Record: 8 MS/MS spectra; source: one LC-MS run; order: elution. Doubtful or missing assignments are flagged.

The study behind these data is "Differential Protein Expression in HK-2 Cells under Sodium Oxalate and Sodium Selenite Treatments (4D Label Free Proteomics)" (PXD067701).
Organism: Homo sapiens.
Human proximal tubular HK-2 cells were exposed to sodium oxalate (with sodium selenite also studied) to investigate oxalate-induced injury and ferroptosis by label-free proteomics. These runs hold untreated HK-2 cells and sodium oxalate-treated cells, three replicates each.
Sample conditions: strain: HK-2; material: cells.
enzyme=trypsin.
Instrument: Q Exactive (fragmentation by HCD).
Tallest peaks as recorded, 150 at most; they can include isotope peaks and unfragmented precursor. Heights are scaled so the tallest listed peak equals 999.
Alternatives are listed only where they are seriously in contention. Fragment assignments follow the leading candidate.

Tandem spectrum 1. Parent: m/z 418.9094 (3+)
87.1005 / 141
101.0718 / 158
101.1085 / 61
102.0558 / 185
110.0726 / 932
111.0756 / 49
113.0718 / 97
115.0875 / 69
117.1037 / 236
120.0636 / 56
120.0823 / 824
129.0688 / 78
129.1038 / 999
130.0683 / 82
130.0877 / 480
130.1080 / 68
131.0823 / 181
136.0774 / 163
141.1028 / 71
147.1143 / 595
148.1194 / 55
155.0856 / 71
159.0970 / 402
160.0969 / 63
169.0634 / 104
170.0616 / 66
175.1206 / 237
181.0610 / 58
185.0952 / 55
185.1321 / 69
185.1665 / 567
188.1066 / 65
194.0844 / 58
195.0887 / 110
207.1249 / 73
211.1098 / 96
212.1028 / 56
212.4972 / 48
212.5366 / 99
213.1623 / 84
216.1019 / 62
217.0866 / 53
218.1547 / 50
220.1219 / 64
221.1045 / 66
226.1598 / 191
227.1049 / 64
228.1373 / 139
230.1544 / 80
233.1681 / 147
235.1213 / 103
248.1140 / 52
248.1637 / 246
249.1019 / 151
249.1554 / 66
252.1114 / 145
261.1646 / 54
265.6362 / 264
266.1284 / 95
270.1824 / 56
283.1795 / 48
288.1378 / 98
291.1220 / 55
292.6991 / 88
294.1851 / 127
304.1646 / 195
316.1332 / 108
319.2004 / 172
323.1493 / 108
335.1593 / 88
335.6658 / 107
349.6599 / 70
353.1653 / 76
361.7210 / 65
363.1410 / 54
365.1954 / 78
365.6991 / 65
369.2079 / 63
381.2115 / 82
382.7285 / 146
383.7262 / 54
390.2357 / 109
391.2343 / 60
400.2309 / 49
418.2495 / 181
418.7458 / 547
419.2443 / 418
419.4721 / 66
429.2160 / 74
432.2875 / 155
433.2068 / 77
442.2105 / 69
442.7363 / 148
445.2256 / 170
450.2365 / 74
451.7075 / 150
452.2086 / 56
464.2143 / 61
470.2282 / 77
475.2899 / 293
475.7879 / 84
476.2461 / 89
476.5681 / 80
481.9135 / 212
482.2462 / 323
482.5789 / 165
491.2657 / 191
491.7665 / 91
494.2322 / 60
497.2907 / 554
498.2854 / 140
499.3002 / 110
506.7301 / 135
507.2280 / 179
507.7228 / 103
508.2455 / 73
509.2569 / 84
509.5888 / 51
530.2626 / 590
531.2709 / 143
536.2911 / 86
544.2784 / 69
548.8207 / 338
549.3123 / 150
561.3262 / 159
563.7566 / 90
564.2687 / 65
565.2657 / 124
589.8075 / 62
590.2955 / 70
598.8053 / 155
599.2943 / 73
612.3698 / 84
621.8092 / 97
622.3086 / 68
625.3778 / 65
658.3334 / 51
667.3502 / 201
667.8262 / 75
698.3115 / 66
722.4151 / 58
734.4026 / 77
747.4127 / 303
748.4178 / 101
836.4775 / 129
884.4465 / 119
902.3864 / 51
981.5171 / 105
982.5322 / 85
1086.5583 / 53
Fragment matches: 175.1206 y1 +R, 400.2309 y3 +PQ, 497.2907 y4 +P, 625.3778 y5 +K, 361.7210 y6(2+) +P, 390.2357 y7(2+) +G, 836.4775 y8 +G, 475.2899 y9(2+) +L, 548.8207 y10(2+) +F, 476.2461 b5, 288.1378 b3-18, 131.0823 a2, 101.0718 imm Q, 101.1085 imm K, 120.0823 imm F, 475.7879 y9(2+) 13C
Possible sequences:
  GTFLGGPKPPQR	80%

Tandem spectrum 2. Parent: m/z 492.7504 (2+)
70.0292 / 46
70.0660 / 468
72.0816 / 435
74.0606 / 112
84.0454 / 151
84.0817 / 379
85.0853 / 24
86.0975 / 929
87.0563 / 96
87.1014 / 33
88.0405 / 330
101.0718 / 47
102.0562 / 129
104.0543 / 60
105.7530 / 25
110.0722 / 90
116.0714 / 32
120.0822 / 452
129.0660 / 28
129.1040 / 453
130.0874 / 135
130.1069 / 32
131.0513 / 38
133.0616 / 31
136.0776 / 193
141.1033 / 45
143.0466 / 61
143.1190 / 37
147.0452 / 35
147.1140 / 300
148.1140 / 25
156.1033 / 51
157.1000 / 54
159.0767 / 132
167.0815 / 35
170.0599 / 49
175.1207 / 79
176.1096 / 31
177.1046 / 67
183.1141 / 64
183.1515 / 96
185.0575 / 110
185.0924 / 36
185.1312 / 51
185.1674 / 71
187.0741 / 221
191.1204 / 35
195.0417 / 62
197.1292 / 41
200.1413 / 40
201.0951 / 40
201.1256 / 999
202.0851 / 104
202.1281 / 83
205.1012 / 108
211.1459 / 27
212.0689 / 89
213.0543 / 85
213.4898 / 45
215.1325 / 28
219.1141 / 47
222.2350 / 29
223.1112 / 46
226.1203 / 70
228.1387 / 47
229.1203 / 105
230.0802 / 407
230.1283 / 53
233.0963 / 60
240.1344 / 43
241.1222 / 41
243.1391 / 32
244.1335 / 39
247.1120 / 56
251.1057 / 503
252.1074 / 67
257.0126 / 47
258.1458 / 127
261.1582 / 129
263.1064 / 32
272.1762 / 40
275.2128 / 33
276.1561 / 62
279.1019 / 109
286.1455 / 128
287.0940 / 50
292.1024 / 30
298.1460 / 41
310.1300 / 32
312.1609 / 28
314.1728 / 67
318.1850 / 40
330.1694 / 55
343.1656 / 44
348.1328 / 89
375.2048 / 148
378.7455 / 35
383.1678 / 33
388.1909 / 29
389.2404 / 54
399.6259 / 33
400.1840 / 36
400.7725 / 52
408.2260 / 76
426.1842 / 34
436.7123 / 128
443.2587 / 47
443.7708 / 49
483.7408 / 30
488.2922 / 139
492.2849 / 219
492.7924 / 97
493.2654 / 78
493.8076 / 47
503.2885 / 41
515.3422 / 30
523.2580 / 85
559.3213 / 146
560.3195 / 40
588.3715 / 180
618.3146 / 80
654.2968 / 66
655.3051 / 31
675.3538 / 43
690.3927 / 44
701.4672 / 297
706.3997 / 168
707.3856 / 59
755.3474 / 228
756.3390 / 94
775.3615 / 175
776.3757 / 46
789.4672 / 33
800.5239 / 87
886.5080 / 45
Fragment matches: 147.1140 y1 +K, 261.1582 y2 +N, 318.1850 y3 +G, 375.2048 y4 +G, 488.2922 y5 +L, 559.3213 y6 +A, 706.3997 y7 +F, 279.1019 b2 +DY, 129.1040 y1-18, 130.0874 y1-17, 244.1335 y2-17, 88.0405 a1, 251.1057 a2, 483.7408 prec-18(2+), 228.1387 int(LGG), 84.0817 imm K-17, 86.0975 imm L/I, 87.0563 imm N, 120.0822 imm F, 136.0776 imm Y, 85.0853 imm K-17 13C, 87.1014 imm L/I 13C, 130.1069 y1-18 13C, 252.1074 a2 13C, 560.3195 y6 13C
Possible sequences:
  DYFALGGNK	90%
Modified residues: none
Elemental formula: C45H65N11O14
Mass error: +15.2 ppm

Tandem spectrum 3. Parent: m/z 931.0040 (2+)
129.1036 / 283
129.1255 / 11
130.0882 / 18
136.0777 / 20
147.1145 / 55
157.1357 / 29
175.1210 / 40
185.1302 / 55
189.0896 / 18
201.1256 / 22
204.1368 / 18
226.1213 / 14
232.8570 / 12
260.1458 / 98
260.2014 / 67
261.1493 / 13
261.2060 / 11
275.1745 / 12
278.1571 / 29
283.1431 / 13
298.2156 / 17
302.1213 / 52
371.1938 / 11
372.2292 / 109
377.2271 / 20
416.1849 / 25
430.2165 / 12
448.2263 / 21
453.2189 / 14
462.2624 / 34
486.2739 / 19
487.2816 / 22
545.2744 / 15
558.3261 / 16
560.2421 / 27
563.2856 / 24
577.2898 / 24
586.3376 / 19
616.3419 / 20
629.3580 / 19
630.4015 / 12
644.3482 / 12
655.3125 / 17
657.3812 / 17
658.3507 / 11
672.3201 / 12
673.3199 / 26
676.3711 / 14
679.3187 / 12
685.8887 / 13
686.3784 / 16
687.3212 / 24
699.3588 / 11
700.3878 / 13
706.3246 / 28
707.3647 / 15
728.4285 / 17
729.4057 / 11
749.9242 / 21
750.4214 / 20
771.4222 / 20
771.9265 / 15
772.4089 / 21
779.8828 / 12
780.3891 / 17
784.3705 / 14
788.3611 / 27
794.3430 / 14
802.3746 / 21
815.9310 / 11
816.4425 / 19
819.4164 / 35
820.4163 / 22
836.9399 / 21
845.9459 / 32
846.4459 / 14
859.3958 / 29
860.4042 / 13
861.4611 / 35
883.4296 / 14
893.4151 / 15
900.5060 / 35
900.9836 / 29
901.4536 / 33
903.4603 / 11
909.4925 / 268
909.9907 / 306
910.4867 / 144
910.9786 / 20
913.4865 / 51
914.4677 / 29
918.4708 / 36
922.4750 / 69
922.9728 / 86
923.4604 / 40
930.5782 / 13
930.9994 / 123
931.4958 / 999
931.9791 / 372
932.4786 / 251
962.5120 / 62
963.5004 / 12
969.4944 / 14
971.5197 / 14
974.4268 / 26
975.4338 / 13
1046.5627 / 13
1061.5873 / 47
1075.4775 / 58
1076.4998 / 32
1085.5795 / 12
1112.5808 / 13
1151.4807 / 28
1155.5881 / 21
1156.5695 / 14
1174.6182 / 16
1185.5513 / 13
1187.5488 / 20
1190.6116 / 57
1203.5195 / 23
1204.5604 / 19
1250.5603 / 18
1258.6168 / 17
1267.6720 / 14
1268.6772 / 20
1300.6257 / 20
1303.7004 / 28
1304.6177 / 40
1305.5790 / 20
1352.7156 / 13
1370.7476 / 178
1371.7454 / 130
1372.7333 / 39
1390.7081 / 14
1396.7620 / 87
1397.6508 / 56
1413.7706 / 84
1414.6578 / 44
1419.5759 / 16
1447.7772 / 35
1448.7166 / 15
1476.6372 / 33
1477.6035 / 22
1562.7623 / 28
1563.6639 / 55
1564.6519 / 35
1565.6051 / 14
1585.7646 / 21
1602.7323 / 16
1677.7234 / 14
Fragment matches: 147.1145 y1 +K, 260.2014 y2 +L, 462.2624 y4 +SD, 577.2898 y5 +D, 706.3246 y6 +E, 819.4164 y7 +L, 918.4708 y8 +V, 1413.7706 y12, 771.4222 y13(2+) +K, 836.9399 y14(2+) +M, 189.0896 b2 +ST, 448.2263 b4 +MK, 545.2744 b5 +P, 644.3482 b6 +V, 772.4089 b7 +Q, 129.1036 y1-18, 130.0882 y1-17, 802.3746 y7-17, 901.4536 y8-17, 1396.7620 y12-17, 302.1213 b3-18, 430.2165 b4-18, 1267.6720 b11-17, 922.4750 prec-17(2+), 930.9994 prec(2+), 261.2060 y2 13C, 771.9265 y13(2+) 13C, 820.4163 y7 13C, 922.9728 prec-17(2+) 13C, 1268.6772 b11-17 13C
Possible sequences:
  STMKPVQK(carb)VLEDSDLK	90%
Modified residues: carbamylation on K8
Elemental formula: C79H137N21O28S
Mass error: +14.6 ppm

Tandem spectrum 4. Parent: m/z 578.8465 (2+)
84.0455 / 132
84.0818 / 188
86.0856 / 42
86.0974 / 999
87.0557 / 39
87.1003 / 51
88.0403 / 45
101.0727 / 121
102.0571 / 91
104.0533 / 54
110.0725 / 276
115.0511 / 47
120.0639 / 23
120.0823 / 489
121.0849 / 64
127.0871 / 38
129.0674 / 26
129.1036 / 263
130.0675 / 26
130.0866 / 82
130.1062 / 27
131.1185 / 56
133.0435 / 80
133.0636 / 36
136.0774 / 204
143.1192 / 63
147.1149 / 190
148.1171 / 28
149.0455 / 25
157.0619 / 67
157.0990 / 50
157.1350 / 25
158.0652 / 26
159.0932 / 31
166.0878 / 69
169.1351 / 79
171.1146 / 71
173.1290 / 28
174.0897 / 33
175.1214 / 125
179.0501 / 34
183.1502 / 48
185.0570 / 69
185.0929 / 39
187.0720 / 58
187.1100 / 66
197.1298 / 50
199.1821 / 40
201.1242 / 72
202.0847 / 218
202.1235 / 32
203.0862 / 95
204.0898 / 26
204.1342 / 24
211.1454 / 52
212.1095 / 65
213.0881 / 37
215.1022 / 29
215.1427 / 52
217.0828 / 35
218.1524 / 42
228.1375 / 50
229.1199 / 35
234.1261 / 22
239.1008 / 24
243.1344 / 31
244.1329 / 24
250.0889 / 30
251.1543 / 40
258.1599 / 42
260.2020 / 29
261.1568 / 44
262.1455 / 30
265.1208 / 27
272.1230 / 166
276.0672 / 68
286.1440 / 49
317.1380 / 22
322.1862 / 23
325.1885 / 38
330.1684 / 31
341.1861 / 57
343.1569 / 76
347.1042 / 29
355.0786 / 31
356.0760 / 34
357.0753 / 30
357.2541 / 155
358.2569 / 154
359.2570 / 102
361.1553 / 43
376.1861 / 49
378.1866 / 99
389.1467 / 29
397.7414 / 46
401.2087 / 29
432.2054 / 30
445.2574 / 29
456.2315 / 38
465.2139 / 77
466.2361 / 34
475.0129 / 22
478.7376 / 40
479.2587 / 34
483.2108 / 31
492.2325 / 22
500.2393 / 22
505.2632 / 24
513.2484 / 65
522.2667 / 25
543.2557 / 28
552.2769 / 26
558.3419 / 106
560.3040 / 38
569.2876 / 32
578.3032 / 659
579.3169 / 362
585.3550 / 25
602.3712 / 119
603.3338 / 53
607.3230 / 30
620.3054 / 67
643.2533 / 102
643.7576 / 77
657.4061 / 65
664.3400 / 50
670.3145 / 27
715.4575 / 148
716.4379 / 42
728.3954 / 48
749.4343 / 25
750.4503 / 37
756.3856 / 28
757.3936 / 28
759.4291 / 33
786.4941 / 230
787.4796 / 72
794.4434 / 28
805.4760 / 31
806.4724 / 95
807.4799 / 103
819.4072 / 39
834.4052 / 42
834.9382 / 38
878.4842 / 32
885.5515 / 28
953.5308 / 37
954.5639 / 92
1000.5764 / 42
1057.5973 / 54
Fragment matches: 175.1214 y1 +R, 602.3712 y5, 715.4575 y6 +L, 786.4941 y7 +A, 885.5515 y8 +V, 1000.5764 y9 +D, 1057.5973 y10 +G, 157.0990 b2 +VG, 272.1230 b3 +D, 129.1036 a2, 244.1329 a3, 286.1440 int(DVA), 84.0455 imm Q-17, 86.0974 imm L/I, 88.0403 imm D, 101.0727 imm Q, 87.1003 imm L/I 13C, 130.1062 a2 13C
Possible sequences:
  VGDVALSQIVR	85%
Modified residues: none
Elemental formula: C50H89N15O16
Mass error: +14.9 ppm

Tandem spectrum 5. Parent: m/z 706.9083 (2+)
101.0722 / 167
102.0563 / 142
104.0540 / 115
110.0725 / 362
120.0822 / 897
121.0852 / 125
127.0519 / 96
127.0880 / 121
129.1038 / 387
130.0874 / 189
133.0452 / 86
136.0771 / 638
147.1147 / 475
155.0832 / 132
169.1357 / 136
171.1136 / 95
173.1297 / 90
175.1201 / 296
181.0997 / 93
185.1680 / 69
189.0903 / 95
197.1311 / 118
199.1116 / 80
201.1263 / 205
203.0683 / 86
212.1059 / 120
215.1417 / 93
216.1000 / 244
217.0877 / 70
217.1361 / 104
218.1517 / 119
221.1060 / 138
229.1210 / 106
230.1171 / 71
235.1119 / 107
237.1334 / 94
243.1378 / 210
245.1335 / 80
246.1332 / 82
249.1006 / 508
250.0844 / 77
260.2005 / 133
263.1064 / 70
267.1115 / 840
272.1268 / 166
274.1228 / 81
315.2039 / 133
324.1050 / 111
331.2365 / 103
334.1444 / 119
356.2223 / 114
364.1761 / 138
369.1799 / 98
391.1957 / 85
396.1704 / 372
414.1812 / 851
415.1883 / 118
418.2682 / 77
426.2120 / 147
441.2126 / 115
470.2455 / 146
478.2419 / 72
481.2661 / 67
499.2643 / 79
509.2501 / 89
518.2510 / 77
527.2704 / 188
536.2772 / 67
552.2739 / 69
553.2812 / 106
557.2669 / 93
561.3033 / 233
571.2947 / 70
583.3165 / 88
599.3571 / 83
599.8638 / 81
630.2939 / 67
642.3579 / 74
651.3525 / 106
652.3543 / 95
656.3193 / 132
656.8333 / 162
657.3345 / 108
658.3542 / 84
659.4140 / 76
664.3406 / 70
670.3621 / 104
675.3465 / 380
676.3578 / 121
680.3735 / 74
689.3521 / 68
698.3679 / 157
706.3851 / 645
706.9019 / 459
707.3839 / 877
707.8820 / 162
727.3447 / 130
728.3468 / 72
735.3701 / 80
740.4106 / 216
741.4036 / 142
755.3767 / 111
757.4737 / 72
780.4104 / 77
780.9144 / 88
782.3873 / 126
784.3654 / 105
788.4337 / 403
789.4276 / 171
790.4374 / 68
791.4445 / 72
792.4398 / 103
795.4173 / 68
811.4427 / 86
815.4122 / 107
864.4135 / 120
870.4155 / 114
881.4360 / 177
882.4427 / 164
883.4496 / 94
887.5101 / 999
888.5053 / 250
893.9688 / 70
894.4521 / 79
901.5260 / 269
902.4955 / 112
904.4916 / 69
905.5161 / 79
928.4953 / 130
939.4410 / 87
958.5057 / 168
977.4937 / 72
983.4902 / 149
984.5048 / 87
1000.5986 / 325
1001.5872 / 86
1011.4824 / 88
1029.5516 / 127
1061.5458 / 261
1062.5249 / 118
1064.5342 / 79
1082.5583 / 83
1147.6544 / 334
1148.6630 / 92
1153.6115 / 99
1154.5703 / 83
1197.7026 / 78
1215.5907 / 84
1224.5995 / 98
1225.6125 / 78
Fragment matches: 147.1147 y1 +K, 260.2005 y2 +L, 331.2365 y3 +A, 757.4737 y7, 1197.7026 y11, 599.3571 y11(2+), 216.1000 b2 +SQ, 656.3193 b6, 755.3767 b7 +V, 870.4155 b8 +D, 983.4902 b9 +I, 1082.5583 b10 +V, 1153.6115 b11 +A, 129.1038 y1-18, 130.0874 y1-17, 706.9019 prec(2+), 101.0722 imm Q, 110.0725 imm H, 120.0822 imm F, 121.0852 imm F 13C, 599.8638 y11(2+) 13C
Possible sequences:
  SQFGHVVDIVALK	75%

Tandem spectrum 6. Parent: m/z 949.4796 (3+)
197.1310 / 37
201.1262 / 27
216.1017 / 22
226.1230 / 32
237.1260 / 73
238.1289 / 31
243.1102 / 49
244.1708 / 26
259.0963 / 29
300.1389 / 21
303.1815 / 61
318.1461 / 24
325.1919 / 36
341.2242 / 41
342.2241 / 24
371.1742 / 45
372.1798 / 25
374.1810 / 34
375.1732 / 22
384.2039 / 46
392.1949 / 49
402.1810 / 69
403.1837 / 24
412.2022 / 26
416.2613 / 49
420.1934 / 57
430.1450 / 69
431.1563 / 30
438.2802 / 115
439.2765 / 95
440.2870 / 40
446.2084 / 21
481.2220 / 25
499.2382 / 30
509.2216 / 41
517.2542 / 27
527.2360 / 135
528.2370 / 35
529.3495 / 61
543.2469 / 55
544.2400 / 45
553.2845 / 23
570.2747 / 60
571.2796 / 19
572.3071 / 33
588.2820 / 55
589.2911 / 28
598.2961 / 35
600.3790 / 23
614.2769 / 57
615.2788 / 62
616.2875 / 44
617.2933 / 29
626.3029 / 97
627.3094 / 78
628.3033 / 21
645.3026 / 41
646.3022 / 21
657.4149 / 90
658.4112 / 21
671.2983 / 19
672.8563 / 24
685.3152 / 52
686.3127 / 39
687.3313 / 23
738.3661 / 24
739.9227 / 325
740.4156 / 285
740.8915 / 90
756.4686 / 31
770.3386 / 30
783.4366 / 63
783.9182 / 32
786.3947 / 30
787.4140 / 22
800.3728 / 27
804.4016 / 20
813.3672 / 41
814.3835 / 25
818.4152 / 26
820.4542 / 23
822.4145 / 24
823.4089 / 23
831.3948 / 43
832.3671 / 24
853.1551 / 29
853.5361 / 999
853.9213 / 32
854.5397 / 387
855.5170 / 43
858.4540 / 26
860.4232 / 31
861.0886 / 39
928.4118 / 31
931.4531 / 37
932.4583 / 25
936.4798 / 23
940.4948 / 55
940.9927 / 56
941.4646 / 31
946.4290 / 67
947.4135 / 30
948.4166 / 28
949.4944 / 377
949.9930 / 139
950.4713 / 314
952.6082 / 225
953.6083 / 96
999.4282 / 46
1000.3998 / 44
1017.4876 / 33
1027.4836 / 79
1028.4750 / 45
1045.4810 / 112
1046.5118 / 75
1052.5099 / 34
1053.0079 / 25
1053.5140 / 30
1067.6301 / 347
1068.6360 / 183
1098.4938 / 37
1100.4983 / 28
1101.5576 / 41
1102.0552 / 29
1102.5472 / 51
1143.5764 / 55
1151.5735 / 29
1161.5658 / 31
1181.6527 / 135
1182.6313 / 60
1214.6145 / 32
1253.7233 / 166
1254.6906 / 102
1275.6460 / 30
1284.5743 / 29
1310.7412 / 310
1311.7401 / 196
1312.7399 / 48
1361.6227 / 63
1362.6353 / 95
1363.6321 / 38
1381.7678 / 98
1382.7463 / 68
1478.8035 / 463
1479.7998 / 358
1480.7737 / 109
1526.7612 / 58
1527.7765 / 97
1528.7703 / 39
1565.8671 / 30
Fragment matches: nothing assigned
Possible sequences: no confident match

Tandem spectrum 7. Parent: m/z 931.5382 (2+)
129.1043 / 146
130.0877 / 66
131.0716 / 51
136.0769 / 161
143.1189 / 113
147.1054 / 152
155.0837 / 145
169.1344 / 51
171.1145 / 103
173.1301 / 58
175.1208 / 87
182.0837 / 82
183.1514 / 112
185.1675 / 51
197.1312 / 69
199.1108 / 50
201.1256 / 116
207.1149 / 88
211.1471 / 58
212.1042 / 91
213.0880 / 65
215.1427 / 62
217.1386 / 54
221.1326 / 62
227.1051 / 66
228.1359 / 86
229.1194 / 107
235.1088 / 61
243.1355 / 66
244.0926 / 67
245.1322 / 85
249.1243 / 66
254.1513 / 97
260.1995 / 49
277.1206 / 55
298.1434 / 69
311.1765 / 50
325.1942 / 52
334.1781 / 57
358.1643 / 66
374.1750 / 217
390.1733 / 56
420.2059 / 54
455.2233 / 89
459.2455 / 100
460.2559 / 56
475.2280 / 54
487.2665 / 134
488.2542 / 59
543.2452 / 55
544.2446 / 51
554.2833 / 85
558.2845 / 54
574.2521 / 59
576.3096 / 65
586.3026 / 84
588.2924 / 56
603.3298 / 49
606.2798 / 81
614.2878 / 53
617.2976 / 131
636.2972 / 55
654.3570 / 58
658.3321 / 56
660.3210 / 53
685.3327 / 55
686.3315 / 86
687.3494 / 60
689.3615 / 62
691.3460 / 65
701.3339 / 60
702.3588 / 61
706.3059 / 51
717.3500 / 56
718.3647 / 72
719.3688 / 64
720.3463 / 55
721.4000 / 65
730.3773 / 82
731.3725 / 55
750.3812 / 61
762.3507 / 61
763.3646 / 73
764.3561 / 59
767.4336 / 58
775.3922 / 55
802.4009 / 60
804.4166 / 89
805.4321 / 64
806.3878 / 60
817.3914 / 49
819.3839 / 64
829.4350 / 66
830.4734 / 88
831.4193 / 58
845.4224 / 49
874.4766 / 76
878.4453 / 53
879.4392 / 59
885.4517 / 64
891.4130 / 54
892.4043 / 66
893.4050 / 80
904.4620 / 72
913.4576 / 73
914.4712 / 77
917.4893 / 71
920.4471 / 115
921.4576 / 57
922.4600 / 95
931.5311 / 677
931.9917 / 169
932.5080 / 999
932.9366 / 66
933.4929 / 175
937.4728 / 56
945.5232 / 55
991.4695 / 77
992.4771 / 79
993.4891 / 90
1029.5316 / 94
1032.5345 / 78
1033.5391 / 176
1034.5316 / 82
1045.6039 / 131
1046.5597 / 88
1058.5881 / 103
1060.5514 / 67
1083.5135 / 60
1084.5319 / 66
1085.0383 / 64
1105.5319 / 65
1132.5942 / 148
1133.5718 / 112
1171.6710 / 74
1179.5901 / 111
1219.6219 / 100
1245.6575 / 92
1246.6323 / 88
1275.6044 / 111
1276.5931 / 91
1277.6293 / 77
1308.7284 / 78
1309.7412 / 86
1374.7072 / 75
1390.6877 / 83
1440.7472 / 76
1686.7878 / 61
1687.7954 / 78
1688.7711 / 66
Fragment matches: nothing assigned
Possible sequences: no confident match

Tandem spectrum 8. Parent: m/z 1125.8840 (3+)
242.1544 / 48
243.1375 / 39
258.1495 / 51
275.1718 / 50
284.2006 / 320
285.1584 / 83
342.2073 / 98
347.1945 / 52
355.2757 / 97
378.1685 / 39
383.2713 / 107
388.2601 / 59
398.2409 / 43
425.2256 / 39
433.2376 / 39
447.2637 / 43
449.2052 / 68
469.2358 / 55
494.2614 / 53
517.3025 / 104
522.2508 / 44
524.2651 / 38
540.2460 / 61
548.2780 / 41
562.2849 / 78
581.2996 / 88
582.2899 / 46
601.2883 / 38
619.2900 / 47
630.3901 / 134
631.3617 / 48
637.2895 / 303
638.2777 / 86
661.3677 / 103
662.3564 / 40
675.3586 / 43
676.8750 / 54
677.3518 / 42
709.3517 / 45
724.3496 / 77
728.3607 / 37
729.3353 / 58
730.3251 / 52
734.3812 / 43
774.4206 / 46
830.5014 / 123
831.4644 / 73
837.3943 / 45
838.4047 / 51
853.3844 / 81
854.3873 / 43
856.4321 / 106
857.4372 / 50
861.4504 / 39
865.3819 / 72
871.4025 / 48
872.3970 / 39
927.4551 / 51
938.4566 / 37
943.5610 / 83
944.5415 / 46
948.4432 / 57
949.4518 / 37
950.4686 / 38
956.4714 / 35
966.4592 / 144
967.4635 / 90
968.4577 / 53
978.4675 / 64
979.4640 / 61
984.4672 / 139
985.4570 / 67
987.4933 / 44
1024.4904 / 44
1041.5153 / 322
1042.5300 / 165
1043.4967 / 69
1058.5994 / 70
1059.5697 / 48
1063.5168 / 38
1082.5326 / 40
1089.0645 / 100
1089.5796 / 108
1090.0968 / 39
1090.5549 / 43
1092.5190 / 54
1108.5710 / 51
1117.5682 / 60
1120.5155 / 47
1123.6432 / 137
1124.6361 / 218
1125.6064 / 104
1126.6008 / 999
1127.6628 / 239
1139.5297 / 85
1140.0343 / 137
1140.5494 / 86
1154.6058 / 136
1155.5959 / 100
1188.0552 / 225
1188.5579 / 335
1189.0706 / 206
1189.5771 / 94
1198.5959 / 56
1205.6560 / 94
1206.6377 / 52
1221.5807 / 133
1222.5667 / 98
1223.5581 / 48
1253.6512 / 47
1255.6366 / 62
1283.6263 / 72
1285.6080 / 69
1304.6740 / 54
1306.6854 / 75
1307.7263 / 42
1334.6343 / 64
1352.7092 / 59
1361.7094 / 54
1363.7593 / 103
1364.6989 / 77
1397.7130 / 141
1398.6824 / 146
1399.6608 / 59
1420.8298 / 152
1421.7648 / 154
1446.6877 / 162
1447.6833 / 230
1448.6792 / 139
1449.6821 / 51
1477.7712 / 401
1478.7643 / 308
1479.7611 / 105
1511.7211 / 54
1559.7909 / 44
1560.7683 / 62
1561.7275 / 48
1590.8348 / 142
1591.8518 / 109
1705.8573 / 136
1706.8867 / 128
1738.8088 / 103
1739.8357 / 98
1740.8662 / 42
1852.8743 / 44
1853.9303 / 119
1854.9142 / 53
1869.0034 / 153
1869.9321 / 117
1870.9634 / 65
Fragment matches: 347.1945 y3 +AEK, 494.2614 y4 +F, 581.2996 y5 +S, 709.3517 y6 +Q, 856.4321 y7 +F, 984.4672 y8 +Q, 1041.5153 y9 +G, 1154.6058 y10 +I, 1283.6263 y11 +E, 927.4551 y16(2+), 1139.5297 y20(2+), 1188.0552 y21(2+) +P, 258.1495 y2-18, 838.4047 y7-18, 966.4592 y8-18, 1024.4904 y9-17, 857.4372 y7 13C, 967.4635 y8-18 13C, 1140.0343 y20(2+) 13C, 1188.5579 y21(2+) 13C
Possible sequences:
  AFFGTM(ox)DTLPPPTEDPMINEIGQFQSFAEK picked at isotope +1	60%
  AFFGTM(ox)DTLPPPTEDPMIN(deam)EIGQFQSFAEK	20%
The 1 Da shift has two readings: isotope or deamidation.